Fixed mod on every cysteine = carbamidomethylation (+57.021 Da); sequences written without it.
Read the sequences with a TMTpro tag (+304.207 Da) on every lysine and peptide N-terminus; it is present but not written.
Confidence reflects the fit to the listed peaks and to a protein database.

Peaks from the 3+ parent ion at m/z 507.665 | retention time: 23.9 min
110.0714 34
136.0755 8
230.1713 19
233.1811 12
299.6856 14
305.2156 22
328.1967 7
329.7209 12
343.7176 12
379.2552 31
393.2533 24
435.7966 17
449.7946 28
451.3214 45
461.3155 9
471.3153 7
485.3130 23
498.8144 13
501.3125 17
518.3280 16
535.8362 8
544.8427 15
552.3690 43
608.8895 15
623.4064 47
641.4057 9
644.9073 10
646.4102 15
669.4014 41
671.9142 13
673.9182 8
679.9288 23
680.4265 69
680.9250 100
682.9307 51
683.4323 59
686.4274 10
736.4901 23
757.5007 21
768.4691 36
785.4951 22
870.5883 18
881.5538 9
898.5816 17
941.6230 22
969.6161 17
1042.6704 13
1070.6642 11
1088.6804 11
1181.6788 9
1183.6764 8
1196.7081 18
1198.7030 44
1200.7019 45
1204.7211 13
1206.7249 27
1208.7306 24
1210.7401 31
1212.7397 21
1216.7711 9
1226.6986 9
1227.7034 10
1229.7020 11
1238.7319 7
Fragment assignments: 451.3214: y1, 552.3690: y2, 623.4064: y3, 736.4901: y4, 461.3155: b1, 686.4274: b4, 343.7176: b4^2+, 785.4951: b5, 393.2533: b5^2+, 898.5816: b6, 449.7946: b6^2+, 969.6161: b7, 485.3130: b7^2+, 1070.6642: b8, 535.8362: b8^2+, 501.3125: b2-17, 299.6856: b3-17^2+, 669.4014: b4-17, 768.4691: b5-17, 881.5538: b6-17, 757.5007: a5, 870.5883: a6, 941.6230: a7, 1042.6704: a8, 305.2156: tag ion
Proposed peptide: RGPAVLATK
Posterior probability: 0.99
Formula: C56[13C]14H123N15[15N]4O17
Calculated monoisotopic mass: 1519.9695 Da
Share of listed intensity explained: 39%
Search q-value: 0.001
Source protein: Unconventional myosin-VI (MYO6, Q9UM54)
Location: 1068-1076
Species: Homo sapiens
Observed mass: 1519.973 Da
Termini: one end was not made by the enzyme

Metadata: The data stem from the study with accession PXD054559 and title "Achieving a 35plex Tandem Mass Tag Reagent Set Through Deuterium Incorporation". The sample was prepared from Homo sapiens. enzyme=trypsin. Fragmented by HCD.